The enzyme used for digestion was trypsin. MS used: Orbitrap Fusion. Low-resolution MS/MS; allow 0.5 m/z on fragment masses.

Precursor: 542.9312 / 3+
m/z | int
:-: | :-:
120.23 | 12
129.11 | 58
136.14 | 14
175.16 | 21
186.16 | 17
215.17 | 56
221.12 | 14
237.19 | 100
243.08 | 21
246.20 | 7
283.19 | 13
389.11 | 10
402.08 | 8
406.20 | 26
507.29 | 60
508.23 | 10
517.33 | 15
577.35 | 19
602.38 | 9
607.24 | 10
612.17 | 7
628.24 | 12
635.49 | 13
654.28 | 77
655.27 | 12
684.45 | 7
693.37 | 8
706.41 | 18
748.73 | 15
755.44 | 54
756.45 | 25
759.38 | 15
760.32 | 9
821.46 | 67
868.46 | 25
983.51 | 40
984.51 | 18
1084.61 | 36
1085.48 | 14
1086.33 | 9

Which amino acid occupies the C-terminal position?
Arginine, i.e. R.

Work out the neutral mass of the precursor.
The expression (m/z − 1.00728) × 3 evaluates to 1625.772 Da.

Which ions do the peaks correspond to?
y5+ = 654.28; y4+ = 507.29; a2+ = 215.17; y6+ = 755.44; y8+ = 983.51; y9+ = 1084.61; y3+ = 406.20; y6+ iso1 = 756.45; y7+ = 868.46; b2+ = 243.08; y1+ = 175.16; y8+ iso1 = 984.51; b7+ = 759.38; y9+ iso1 = 1085.48; y11++ = 635.49; y5+ iso1 = 655.27; F immonium = 120.23; y10++ = 607.24; y3-NH3+ = 389.11; y4+ iso1 = 508.23; b11-H2O++ = 602.38; b7+ iso1 = 760.32; y2+ = 246.20

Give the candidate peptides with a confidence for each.
IEDGKTDITFTC[Carbamidomethyl]AR
Match probability: 0.99

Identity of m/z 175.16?
At m/z 175.16: y1+, corresponding to the last residue (R), charge 1+.

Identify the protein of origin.
Aspartokinase (ask, I7GFK4), residues 303 to 316.